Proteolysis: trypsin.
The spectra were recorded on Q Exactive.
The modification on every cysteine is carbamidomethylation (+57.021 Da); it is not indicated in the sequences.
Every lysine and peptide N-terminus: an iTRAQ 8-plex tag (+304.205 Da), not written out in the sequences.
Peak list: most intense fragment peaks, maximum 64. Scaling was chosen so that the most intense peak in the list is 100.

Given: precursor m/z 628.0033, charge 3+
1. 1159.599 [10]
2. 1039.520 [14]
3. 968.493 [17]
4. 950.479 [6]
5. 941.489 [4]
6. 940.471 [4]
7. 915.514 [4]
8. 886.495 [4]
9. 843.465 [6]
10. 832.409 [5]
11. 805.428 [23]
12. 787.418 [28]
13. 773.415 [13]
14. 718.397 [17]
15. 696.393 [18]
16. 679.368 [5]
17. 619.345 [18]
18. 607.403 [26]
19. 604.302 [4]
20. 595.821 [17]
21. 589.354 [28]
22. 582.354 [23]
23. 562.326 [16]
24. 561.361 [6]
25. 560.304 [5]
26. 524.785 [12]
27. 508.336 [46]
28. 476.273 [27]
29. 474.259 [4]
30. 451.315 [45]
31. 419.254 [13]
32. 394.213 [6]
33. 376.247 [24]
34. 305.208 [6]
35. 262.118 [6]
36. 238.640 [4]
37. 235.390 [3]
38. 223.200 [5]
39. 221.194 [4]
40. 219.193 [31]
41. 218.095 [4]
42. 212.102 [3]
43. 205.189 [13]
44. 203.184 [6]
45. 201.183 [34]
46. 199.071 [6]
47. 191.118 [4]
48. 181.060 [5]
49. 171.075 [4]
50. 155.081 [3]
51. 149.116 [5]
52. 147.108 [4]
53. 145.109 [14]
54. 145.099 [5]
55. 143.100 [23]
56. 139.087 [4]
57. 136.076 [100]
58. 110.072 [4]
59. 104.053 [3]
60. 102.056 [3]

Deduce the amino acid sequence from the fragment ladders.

Taking the precursor at m/z 628.0033 with its charge of 3+, we get a neutral mass of 1880.988 Da.

Start at 19.018 (water plus a proton) and follow the y series from the C-terminus:
y1 451.315: +432.297 = K(+304.21)
y2 582.354: +131.039 = M
y3 696.393: +114.039 = N
y4 843.465: +147.072 = F
Interval from the last y ion to the full peptide (MH+): 1038.53 = a gap that this step does not resolve

b ladder, starting at 1.007 for a proton, read from the N-terminus:
b1 419.254: +418.247 = N with the terminal +304.21
b2 476.273: +57.019 = G
b3 589.354: +113.081 = L/I
b4 718.397: +129.043 = E
b5 805.428: +87.031 = S
b6 968.493: +163.065 = Y
b7 1039.520: +71.027 = A

It matches NGLESYAFNMK, which is 1880.992 Da by calculation. The ladders do not distinguish L from I.

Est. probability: 99%
What each peak is:
451.315	y1 +K
582.354	y2 +M
696.393	y3 +N
843.465	y4 +F
419.254	b1 +N
476.273	b2 +G
589.354	b3 +L
718.397	b4 +E
805.428	b5 +S
968.493	b6 +Y
1039.520	b7 +A
679.368	y3-NH3
787.418	b5-H2O
950.479	b6-H2O
561.361	a3
941.489	parent++
262.118	int FN
102.056	immonium E
104.053	immonium M
136.076	immonium Y
305.208	intact tag